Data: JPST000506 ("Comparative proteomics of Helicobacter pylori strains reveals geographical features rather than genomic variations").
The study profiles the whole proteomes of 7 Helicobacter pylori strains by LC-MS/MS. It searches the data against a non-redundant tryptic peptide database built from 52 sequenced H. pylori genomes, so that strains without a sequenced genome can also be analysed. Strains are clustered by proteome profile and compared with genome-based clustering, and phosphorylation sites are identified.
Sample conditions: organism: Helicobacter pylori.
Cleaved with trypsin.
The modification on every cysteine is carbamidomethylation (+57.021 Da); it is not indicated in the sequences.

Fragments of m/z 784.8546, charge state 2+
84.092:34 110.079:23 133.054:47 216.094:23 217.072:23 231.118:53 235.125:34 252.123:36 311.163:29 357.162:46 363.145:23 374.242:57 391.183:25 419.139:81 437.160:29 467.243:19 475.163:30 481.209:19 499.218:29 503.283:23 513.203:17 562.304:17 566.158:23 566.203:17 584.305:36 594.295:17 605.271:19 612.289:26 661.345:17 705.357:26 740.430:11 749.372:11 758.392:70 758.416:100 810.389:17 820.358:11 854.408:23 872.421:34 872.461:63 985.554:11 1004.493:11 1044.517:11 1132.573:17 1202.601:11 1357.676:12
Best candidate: EFCM(+15.99)INPGTEGGIK (90%)
Modified residues: oxidation on M4 | Error: -4.1 ppm | Explained intensity: 33% | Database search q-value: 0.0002 | Protein match: Acyl-[acyl-carrier-protein]--UDP-N-acetylglucosamine O-acyltransferase (lpxA, O25927) | Species: Helicobacter pylori | Observed mass: 1567.695 Da
Marked peaks: 374.242 = y4 | 419.139 = b3-H2O | 437.160 = b3 | 499.218 = internal-PGTEGG | 503.283 = y5 | 661.345 = y7 | 758.416 = y8 | 872.461 = y9 | 985.554 = y10 | 1132.573 = y11